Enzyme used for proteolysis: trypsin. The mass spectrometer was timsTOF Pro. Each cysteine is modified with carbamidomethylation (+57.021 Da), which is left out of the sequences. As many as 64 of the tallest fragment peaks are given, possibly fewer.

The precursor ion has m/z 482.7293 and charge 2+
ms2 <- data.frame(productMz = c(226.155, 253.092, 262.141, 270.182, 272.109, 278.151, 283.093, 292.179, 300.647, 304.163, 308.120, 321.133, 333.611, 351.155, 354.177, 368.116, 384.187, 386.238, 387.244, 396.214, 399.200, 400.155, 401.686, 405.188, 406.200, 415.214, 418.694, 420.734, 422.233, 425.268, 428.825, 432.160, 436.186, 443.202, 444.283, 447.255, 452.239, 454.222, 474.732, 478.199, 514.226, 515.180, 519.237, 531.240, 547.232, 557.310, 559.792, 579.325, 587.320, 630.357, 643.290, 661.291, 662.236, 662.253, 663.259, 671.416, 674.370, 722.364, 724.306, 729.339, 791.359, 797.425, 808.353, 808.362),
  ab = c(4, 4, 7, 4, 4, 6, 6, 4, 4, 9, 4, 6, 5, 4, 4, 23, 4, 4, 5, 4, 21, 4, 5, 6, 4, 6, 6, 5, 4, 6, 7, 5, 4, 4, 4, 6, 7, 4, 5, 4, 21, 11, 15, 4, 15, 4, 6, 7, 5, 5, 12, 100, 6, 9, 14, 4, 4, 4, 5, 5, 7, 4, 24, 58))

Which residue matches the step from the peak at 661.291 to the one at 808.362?
That is a gap of 147.071, so it matches phenylalanine (F) (residue mass 147.068).

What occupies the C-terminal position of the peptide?
Lysine, written K.

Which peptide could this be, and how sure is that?
GVFFDHDK
Est. probability: 99%

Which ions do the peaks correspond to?
y2 262.141
b3 304.163
y3 399.200
y7^2 454.222
y4 514.226
internal FFDH 547.232
y5-18 643.290
y5 661.291
y6 808.362

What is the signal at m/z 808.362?
The annotation at m/z 808.362 is y6, which stands for the last 6 residues (FFDHDK), charge 1+.